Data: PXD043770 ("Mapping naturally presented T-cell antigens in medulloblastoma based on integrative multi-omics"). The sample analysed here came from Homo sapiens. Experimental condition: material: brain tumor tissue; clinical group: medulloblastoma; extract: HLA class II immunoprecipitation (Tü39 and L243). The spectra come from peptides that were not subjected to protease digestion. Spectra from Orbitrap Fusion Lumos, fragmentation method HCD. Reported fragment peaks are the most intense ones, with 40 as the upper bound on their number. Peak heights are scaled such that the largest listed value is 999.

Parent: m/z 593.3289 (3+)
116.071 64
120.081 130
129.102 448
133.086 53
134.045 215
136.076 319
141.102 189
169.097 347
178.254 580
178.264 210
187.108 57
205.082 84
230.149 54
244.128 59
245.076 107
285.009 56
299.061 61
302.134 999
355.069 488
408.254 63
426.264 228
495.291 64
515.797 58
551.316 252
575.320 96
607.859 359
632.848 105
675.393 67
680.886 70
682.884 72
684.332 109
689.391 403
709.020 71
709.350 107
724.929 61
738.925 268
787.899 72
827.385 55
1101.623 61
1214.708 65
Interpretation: TKKGSITSVQAIYVPAD
Match confidence: 99%
PTMs: none | Elemental formula: C79H132N20O26 | Theoretical neutral mass: 1776.9622 Da | Precursor mass error: +1.5 ppm | Share of listed intensity explained: 52% | Bond coverage: 8 of 16 | Taxon: Homo sapiens | Stretches of unproven order: T1-K2, K3-Q10
Marked peaks: y1 134.045; immonium Y 136.076; int(PA-CO) 141.102; int(PA) 169.097; int(SV) 187.108; y2 205.082; b2 230.149; y3 302.134; b10++ 515.797; b11++ 551.316; b12++ 607.859; b13++ 689.391; b14++ 738.925; b11 1101.623; b12 1214.708